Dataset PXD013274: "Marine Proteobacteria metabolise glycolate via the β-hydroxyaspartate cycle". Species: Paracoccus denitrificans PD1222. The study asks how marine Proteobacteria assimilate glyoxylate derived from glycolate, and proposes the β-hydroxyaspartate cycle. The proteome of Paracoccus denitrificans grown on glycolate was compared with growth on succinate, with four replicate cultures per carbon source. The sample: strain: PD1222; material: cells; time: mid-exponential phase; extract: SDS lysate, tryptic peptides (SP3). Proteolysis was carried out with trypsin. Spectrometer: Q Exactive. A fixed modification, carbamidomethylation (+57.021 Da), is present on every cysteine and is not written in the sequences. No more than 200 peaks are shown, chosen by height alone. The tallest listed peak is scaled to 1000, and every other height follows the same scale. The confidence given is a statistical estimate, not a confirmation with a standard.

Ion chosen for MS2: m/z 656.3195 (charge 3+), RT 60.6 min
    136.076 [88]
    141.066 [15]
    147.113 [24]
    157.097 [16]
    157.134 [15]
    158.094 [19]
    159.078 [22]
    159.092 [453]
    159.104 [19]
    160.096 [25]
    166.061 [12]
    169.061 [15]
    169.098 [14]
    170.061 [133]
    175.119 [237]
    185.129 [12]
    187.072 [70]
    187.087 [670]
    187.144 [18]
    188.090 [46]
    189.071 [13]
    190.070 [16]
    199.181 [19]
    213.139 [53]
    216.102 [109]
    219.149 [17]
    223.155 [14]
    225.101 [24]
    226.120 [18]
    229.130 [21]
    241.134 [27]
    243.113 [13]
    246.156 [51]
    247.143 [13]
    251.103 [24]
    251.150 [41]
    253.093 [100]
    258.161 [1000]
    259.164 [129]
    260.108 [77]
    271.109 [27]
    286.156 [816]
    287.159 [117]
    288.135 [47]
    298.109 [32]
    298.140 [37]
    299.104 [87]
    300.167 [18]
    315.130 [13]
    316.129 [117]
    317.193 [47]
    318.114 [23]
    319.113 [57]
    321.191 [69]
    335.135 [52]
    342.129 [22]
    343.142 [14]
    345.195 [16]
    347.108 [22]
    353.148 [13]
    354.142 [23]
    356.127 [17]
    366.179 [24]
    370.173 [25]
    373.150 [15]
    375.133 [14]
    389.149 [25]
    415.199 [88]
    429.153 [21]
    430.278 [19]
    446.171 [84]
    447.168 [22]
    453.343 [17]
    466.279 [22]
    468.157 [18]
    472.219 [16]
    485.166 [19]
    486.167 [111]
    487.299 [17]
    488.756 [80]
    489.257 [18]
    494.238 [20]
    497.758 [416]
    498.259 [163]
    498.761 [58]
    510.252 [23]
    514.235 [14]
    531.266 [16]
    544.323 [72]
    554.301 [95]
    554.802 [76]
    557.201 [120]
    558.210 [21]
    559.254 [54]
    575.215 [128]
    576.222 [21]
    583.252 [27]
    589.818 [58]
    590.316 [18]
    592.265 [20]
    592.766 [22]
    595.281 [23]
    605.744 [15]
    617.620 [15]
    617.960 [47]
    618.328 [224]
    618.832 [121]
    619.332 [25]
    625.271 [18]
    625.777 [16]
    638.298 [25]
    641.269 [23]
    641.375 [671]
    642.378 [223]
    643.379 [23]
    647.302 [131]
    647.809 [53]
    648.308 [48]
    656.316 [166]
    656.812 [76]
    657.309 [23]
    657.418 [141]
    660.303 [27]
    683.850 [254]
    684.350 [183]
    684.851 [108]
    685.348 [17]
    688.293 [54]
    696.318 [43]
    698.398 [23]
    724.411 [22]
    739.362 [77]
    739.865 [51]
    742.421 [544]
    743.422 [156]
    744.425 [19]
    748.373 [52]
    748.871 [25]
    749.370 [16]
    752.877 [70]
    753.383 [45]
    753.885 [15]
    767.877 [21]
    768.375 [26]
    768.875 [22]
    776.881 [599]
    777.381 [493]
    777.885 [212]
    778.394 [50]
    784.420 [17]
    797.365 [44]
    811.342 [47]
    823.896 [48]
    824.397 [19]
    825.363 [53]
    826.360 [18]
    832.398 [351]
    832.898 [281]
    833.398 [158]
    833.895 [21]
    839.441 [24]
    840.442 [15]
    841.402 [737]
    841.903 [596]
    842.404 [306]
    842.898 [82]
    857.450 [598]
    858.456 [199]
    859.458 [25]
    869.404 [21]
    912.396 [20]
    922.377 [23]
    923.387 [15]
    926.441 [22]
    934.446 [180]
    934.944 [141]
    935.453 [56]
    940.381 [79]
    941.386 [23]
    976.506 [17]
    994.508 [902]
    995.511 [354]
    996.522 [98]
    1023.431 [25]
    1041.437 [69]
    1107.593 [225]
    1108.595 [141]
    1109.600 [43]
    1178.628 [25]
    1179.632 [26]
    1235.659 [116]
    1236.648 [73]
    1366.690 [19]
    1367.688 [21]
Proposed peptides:
* VWEGEMGAIHDTPGGLAAR (0.99)
PTMs: none | Precursor error: -0.0 ppm | Cleavages seen: 18 of 18 | Protein: Chitooligosaccharide deacetylase (Pden_3795, A1B8L7) | Position in protein: 330-348 | Taxon: Paracoccus denitrificans
Ion assignments:
- internal-AI-CO, 157.13
- y(1)-NH3, 158.09
- internal-EG-CO, 159.08
- imm(W), 159.09
- imm(W) 13C, 160.10
- internal-EG-H2O, 169.06
- y(1), 175.12
- internal-AI, 185.13
- internal-EG, 187.07
- internal-MG, 189.07
- internal-IH-CO, 223.16
- internal-HD-CO, 225.10
- y(2)-NH3, 229.13
- y(2), 246.16
- internal-IH, 251.15
- internal-HD, 253.09
- a(2), 258.16
- a(2) 13C, 259.16
- internal-MGA, 260.11
- b(2), 286.16
- b(2) 13C, 287.16
- internal-WE-CO, 288.14
- y(3)-NH3, 300.17
- internal-WE, 316.13
- y(3), 317.19
- internal-GEM, 318.11
- y(7) 2+, 321.19
- internal-HDT, 354.14
- internal-IHD, 366.18
- internal-WEG, 373.15
- internal-GEMG, 375.13
- internal-EMGA, 389.15
- b(3), 415.20
- y(4), 430.28
- b(4), 472.22
- y(5), 487.30
- y(10)-H2O 2+, 488.76
- y(10)-H2O 2+ 13C, 489.26
- y(10) 2+, 497.76
- y(10) 2+ 13C, 498.26
- y(10) 2+ 13C2, 498.76
- y(6), 544.32
- y(11) 2+, 554.30
- y(11) 2+ 13C, 554.80
- b(5)-H2O, 583.25
- y(12) 2+, 589.82
- y(12) 2+ 13C, 590.32
- y(13) 2+, 618.33
- y(13) 2+ 13C, 618.83
- y(13) 2+ 13C2, 619.33
- y(7), 641.38
- y(7) 13C, 642.38
- y(7) 13C2, 643.38
- y(14) 2+, 683.85
- y(14) 2+ 13C, 684.35
- y(14) 2+ 13C2, 684.85
- y(14) 2+ 13C3, 685.35
- y(8)-H2O, 724.41
- y(15)-H2O 2+, 739.36
- y(15)-H2O 2+ 13C, 739.87
- y(8), 742.42
- y(8) 13C, 743.42
- y(8) 13C2, 744.43
- y(15) 2+, 748.37
- y(15) 2+ 13C, 748.87
- y(15) 2+ 13C2, 749.37
- y(16)-H2O 2+, 767.88
- y(16)-NH3 2+, 768.38
- y(16)-NH3 2+ 13C, 768.88
- y(16) 2+, 776.88
- y(16) 2+ 13C, 777.38
- y(16) 2+ 13C2, 777.89
- y(17)-H2O 2+, 832.40
- y(17)-H2O 2+ 13C, 832.90
- y(17)-H2O 2+ 13C2, 833.40
- y(17)-H2O 2+ 13C3, 833.90
- y(9)-H2O, 839.44
- y(9)-H2O 13C, 840.44
- y(17) 2+, 841.40
- y(17) 2+ 13C, 841.90
- y(17) 2+ 13C2, 842.40
- y(9), 857.45
- y(9) 13C, 858.46
- y(9) 13C2, 859.46
- y(18) 2+, 934.45
- y(18) 2+ 13C, 934.94
- y(18) 2+ 13C2, 935.45
- y(10)-H2O, 976.51
- y(10), 994.51
- y(10) 13C, 995.51
- y(10) 13C2, 996.52
- y(11), 1107.59
- y(11) 13C, 1108.60
- y(11) 13C2, 1109.60
- y(12), 1178.63
- y(12) 13C, 1179.63
- y(13), 1235.66
- y(14), 1366.69
- y(14) 13C, 1367.69